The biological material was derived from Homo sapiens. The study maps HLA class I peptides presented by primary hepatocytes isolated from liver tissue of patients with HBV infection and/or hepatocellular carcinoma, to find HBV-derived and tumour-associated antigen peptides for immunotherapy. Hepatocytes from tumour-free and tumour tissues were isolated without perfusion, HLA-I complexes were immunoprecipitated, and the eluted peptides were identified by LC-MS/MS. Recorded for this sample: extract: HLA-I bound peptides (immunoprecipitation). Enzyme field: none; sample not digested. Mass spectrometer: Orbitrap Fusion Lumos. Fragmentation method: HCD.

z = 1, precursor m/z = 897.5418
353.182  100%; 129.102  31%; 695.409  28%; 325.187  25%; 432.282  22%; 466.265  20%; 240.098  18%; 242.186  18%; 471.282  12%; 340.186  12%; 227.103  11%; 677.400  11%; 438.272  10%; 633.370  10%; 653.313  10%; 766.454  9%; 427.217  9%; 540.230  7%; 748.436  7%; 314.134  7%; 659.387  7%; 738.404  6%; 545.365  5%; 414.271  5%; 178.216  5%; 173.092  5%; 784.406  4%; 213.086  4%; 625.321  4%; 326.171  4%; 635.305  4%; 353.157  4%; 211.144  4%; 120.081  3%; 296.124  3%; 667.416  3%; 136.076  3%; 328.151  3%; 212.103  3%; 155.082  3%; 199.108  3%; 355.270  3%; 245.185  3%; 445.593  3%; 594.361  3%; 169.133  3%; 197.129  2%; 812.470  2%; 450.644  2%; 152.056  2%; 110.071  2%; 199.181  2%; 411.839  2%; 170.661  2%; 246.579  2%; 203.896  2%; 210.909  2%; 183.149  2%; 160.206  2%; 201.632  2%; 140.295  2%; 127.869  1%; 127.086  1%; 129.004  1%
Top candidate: [-17.0265]-QQLLKTAL (near certain, 99%)
Modifications: cyclisation to pyroglutamate on the N-terminus
Chemical formula: C41H72N10O12
Calculated mass: 896.5331 Da
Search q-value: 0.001
Source protein: MIF4G domain-containing protein (MIF4GD, A9UHW6)
Precursor neutral mass: 896.535 Da
Residues whose order the peaks leave open: Q1-Q2, A7-L8
Fragment annotation: 353.182 [b3]; 695.409 [b6]; 325.187 [a3]; 432.282 [y4]; 466.265 [b4]; 240.098 [b2]; 242.186 [internal LK]; 677.400 [b6-H2O]; 438.272 [a4]; 748.436 [b7-H2O]; 545.365 [y5]; 414.271 [y4-H2O]; 173.092 [internal TA]; 667.416 [a6]; 212.103 [a2]; 155.082 [internal TA-H2O]; 355.270 [internal LLK]; 594.361 [b5]